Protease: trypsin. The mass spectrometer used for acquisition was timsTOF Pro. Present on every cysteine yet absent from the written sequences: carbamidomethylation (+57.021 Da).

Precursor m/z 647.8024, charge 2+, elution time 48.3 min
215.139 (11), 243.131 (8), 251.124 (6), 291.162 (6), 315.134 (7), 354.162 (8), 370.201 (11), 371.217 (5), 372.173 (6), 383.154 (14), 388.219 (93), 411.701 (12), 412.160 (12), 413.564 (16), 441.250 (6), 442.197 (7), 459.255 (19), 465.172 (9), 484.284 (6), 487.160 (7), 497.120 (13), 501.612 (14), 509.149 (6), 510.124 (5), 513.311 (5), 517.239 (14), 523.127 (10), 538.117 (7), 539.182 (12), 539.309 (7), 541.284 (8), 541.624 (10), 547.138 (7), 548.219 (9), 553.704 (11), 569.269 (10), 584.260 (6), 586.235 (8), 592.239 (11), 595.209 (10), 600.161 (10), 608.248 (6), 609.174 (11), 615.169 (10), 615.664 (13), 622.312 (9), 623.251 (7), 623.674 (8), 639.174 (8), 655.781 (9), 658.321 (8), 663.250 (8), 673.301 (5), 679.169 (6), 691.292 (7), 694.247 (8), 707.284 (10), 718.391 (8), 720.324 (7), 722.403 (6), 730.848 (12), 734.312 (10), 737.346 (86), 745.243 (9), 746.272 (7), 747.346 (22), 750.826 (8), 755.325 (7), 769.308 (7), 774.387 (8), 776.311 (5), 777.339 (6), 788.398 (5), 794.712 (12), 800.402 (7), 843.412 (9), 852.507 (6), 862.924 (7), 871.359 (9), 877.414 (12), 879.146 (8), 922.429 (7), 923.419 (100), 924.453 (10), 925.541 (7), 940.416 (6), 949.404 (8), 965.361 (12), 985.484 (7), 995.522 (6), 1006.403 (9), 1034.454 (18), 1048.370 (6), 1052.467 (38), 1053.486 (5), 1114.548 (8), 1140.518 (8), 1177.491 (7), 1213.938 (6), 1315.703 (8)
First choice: EIEWDYAPSGK (prob. 99%)
Precursor error: +1.9 ppm; Explained intensity: 38%; Cleavages seen: 7 of 10; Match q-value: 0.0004
Annotation: y3 = 291.162, y4 = 388.219, y5 = 459.255, y6 = 622.312, y7 = 737.346, y8 = 923.419, y9 = 1052.467, b2 = 243.131, b3 = 372.173, y4-H2O = 370.201, y5-H2O = 441.250, y7-NH3 = 720.324, y9-H2O = 1034.454, b3-H2O = 354.162, a2 = 215.139, int(WDY) = 465.172